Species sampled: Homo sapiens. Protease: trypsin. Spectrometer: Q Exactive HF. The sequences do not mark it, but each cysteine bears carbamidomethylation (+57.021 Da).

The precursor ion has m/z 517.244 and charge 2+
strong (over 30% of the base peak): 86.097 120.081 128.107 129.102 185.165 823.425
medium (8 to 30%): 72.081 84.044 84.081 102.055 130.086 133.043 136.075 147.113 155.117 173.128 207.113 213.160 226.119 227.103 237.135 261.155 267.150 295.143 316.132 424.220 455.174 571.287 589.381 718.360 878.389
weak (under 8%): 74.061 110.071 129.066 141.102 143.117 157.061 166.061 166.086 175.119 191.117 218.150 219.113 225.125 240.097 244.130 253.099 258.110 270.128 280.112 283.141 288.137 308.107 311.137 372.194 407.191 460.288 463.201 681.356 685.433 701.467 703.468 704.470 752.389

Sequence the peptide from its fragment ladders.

The neutral mass of the precursor (m/z 517.244, 2+) is 1032.473 Da.

For the y series, read from the C-terminus and start from water plus a proton (19.018):
y1 147.113: +128.095 = K
y2 261.155: +114.042 = N
y3 424.220: +163.065 = Y
y4 571.287: +147.067 = F
y5 718.360: +147.073 = F
y6 878.389: +160.029 = C(+57.02)
Remainder from the last y ion to MH+: 155.09 = L/I with the terminal +42.01

Start at 1.007 (a proton) and follow the b series from the N-terminus:
b2 316.132: +315.125 = a gap (could be E + W, in either order)
b3 463.201: +147.069 = F

[Acetyl]-LCFFYNK, calculated mass 1032.474 Da, is the peptide that was matched. Caveat: nothing in these steps tells L from I.

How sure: very likely, 90%
Fragment assignments:
ion	m/z
Imm-K-NH3	84.081
Imm-L/I	86.097
Imm-F	120.081
a1	128.107
y1-H2O	129.102
y1-NH3	130.086
Imm-C(cam)	133.043
Imm-Y	136.075
y1	147.113
y2-NH3	244.130
y2	261.155
int. FF-CO	267.150
int. CF-CO	280.112
a2	288.137
int. FF	295.143
int. CF	308.107
int. FY	311.137
b2	316.132
y3-NH3	407.191
y3	424.220
int. CFF	455.174
b3	463.201
y4	571.287
y5	718.360
y6	878.389